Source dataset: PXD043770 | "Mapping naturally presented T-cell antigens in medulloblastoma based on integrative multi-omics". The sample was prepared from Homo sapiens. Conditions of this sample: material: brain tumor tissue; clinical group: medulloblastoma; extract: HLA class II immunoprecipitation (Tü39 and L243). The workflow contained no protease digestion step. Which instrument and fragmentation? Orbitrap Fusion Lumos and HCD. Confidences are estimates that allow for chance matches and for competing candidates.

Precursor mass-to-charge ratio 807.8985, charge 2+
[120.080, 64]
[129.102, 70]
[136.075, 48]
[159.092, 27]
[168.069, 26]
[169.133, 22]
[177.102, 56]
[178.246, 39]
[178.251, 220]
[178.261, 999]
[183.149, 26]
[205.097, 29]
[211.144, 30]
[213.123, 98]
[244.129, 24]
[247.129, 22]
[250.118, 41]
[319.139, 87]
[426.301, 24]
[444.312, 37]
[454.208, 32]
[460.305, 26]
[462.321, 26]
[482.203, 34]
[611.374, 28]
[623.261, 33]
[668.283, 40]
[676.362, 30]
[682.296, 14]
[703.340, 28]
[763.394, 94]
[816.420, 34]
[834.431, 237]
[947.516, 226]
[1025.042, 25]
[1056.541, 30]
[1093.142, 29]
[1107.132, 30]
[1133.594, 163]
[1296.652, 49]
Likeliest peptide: GFNYWIASSRSVDL
Probability: 0.99
Mods: none | Molecular formula: C74H107N19O22 | Calculated mass: 1613.7838 Da | Precursor error: -0.8 ppm | Explained intensity: 40% | Order not shown by the fragments: G1-F2, S9-V12, D13-L14
Fragment assignments: 247.129 y2; 676.362 y6; 763.394 y7; 834.431 y8; 947.516 y9; 1133.594 y10; 1296.652 y11; 205.097 b2; 319.139 b3; 482.203 b4; 668.283 b5; 816.420 y8-H2O; 177.102 a2; 454.208 a4; 120.080 imm(F); 136.075 imm(Y); 159.092 imm(W)